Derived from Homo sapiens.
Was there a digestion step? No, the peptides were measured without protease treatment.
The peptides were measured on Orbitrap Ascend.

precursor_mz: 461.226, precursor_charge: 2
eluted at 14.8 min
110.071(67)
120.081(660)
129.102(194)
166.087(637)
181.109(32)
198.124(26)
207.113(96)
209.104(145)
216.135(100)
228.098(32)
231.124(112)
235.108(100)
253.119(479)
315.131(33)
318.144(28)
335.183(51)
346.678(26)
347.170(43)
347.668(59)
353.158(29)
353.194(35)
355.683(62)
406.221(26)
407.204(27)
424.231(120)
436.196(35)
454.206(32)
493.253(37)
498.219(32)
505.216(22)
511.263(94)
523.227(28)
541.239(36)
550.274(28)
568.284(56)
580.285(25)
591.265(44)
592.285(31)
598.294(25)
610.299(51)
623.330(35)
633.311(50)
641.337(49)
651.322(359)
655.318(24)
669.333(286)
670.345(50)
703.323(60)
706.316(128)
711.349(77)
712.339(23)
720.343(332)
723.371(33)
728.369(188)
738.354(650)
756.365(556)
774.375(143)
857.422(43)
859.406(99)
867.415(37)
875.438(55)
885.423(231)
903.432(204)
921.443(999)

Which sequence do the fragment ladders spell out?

Neutral mass 920.437 Da (precursor m/z 461.226, 2+).

y fragments, read from the C-terminus, starting with one water and one proton (19.018):
y1 166.087: +147.069 = F
y2 253.119: +87.032 = S
y ion 498.219: +245.100 = maybe M + N; order not shown
y ion 706.316: +208.097 = maybe A + H; order not shown
The whole peptide (MH+) lies 215.13 above the last y ion, matching maybe K + S; order not shown

From a start of one proton (1.007), the b ions read from the N-terminal end:
b2 216.135: +215.128 = maybe K + S; order not shown
b3 353.194: +137.059 = H
b4 424.231: +71.037 = A
b5 511.263: +87.032 = S
b6 568.284: +57.021 = G
b7 669.333: +101.049 = T
b8 756.365: +87.032 = S
The whole peptide (MH+ - H2O) lies 147.07 above the last b ion, matching F

The steps fix (215.128 Da)HASGTSF, where a mass stands for residues that they leave open.

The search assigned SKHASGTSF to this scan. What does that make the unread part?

- SK: calculated 215.127, observed 215.128
Whole peptide: calculated 920.435 Da, measured 920.437.

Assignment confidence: near certain
Interpreted peaks:
imm(H)	110.07
imm(F)	120.08
y1	166.09
internal HA-CO	181.11
b2-H2O	198.12
internal HA	209.10
b2	216.14
y2-H2O	235.11
y2	253.12
b3-H2O	335.18
internal HASG	353.16
b3	353.19
b4-H2O	406.22
b4-NH3	407.20
b4	424.23
b5-H2O	493.25
y5	498.22
b5	511.26
b6-H2O	550.27
b6	568.28
a7	641.34
b7-H2O	651.32
b7	669.33
y7	706.32
a8	728.37
b8-H2O	738.35
b8	756.37
parent	921.44